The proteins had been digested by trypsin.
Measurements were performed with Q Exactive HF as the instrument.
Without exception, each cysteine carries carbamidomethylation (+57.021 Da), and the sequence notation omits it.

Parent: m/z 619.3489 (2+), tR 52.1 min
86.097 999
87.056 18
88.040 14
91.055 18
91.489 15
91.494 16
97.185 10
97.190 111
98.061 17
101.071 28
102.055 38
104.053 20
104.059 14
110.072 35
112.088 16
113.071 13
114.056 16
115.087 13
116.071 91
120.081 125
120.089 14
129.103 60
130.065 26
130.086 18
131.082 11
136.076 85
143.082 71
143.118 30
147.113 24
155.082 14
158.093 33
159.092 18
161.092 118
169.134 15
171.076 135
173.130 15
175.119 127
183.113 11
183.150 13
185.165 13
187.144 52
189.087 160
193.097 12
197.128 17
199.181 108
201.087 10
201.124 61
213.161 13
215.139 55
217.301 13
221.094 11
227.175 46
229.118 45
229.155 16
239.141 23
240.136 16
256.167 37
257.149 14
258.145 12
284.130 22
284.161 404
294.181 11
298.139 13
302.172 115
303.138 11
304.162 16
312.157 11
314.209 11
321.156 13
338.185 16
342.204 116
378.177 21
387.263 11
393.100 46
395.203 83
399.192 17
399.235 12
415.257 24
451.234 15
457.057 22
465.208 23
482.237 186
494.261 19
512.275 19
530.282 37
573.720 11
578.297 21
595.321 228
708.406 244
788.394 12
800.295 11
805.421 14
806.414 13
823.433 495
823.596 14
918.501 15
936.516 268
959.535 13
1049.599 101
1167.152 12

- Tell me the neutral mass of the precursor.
  1236.683 Da, obtained as 2 × (m/z − 1.00728).

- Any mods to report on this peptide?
  No modifications to list.

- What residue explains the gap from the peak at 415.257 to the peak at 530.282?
  The step is 115.025; aspartate (D) has residue mass 115.027 and matches it.

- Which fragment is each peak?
  175.12 [y1] | 338.19 [y2] | 395.20 [y3] | 482.24 [y4] | 595.32 [y5] | 708.41 [y6] | 823.43 [y7] | 936.52 [y8] | 1049.60 [y9] | 189.09 [b2] | 302.17 [b3] | 415.26 [b4] | 530.28 [b5] | 158.09 [y1-NH3] | 321.16 [y2-NH3] | 378.18 [y3-NH3] | 465.21 [y4-NH3] | 578.30 [y5-NH3] | 805.42 [y7-H2O] | 918.50 [y8-H2O] | 171.08 [b2-H2O] | 284.16 [b3-H2O] | 512.28 [b5-H2O] | 161.09 [a2] | 387.26 [a4] | 173.13 [internal-LS-CO] | 183.11 [internal-LS-H2O] | 187.14 [internal-TL-CO] | 193.10 [internal-GY-CO] | 197.13 [internal-TL-H2O] | 199.18 [internal-LL-CO] | 201.12 [internal-LS] | 215.14 [internal-TL] | 221.09 [internal-GY] | 227.18 [internal-LL] | 229.12 [internal-LD] | 240.14 [internal-LSG-H2O] | 258.15 [internal-LSG] | 314.21 [internal-ILS] | 342.20 [internal-LLD] | 86.10 [immonium L/I] | 88.04 [immonium D] | 112.09 [immonium R-NH3] | 136.08 [immonium Y]

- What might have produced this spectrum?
  - STLLDILSGYR, 0.99